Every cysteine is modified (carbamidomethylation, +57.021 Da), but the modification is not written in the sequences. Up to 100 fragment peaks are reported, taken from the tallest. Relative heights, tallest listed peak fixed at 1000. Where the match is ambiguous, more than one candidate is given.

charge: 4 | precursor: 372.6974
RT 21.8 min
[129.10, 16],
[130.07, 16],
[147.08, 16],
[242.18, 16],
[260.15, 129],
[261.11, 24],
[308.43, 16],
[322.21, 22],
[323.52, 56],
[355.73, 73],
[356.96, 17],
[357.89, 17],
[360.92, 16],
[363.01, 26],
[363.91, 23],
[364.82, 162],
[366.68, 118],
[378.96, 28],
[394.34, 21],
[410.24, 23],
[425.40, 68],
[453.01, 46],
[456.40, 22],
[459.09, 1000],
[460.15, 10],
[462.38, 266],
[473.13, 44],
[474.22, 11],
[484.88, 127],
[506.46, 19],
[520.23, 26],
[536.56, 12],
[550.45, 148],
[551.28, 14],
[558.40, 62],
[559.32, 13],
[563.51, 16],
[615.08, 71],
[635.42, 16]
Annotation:
459.09,y11³⁺
550.45,b9²⁺ or y9-H2O²⁺
260.15,y2
484.88,b8²⁺
366.68,y6²⁺
615.08,b10²⁺
425.40,y10³⁺
378.96,b6²⁺
520.23,y4
Interpretation: LTRTFHPDMEIK (0.99)
Calculated monoisotopic mass: 1486.7602 Da
Mass error: +0.2 ppm
Share of listed intensity explained: 61%
Cleavages seen: 5 of 11
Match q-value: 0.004
Taxon: Bacillus subtilis
Observed mass: 1486.760 Da
Termini: one end was not made by the enzyme
Stretches of unproven order: R3-H6, P7-D8, M9-E10, I11-K12

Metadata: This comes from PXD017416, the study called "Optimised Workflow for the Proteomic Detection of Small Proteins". Origin (species): Bacillus subtilis subsp. subtilis str. 168. Experimental condition: strain: 168 trp+; material: cells (intracellular proteins); extract: Lys-C digest; method: LTQ Orbitrap Elite, CID. Fragmentation = CID. Fragment masses are of low resolution, good to about 0.5 m/z.